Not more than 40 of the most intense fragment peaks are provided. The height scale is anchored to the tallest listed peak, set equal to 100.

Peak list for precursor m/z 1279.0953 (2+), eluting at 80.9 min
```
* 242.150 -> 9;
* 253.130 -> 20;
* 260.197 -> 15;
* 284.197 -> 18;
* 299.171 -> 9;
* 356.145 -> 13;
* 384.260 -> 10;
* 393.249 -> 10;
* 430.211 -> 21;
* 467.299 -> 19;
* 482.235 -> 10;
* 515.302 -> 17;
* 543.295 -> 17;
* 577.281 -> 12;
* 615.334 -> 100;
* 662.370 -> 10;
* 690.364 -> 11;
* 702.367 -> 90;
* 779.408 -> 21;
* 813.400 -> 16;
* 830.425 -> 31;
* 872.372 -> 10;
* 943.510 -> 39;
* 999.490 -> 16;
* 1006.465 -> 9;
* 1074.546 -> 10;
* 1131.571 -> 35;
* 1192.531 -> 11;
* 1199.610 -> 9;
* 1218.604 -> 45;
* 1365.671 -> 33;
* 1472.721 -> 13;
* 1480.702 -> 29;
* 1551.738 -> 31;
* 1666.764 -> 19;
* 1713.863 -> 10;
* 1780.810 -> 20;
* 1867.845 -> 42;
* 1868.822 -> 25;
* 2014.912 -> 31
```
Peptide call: LGLAGMFSNDADFSGMLQSPEELK
Conf.: confident
Share of listed intensity explained: 80%
Cleavages seen: 16 of 23
Organism: Psylliodes chrysocephalus
Measured neutral mass: 2556.176 Da
Residues the ladder does not order: L1-L3, A4-M6, P20-E22, L23-K24
Peak assignments:
internal LQ	242.150
y2	260.197
b3	284.197
internal GLAG	299.171
internal PEE	356.145
internal GMLQ	430.211
a6	515.302
b6	543.295
y5	615.334
a7	662.370
b7	690.364
y6	702.367
y7-17	813.400
y7	830.425
y8	943.510
b10	1006.465
y9	1074.546
y10	1131.571
b12	1192.531
y11	1218.604
y12	1365.671
y13	1480.702
y14	1551.738
y15	1666.764
y16	1780.810
y17	1867.845
y18	2014.912

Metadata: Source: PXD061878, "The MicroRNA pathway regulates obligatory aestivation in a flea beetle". Organism of origin: Psylliodes chrysocephalus. Sample conditions: material: whole body, adult females (pool of 4). The protease used was trypsin. The peptide ions were fragmented by HCD; the mass spectrometer was Q Exactive.